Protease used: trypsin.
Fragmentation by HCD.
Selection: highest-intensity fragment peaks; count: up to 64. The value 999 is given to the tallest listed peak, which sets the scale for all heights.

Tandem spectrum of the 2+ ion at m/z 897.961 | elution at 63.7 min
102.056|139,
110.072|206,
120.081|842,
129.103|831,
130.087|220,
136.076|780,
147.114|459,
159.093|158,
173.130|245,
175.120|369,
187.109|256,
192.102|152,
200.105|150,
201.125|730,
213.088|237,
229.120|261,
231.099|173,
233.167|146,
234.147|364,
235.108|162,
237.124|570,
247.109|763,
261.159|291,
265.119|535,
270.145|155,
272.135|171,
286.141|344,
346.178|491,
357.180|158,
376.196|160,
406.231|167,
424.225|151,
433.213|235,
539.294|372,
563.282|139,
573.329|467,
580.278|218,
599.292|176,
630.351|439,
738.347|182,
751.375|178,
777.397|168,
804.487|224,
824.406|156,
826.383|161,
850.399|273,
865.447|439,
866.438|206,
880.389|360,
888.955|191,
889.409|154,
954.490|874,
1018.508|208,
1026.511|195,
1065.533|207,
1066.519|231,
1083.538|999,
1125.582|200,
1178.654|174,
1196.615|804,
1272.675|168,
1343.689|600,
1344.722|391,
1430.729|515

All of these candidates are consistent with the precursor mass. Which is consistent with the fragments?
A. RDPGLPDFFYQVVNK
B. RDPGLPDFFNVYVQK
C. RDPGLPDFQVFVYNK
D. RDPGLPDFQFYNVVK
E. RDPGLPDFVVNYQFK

Result: C, RDPGLPDFQVFVYNK. Matched b and y ions: 6 for A, 6 for B, 10 for C, 6 for D and 5 for E.

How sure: 0.90
Fragment matches: y1 (147.11), y2 (261.16), y3 (424.23), b2 (272.14), b5 (539.29), b7 (751.38), b7²⁺ (376.20), b9 (1026.51), b10 (1125.58), b10²⁺ (563.28), y1-H2O (129.10), y1-NH3 (130.09), parent-H2O²⁺ (888.96), F immonium (120.08), Y immonium (136.08)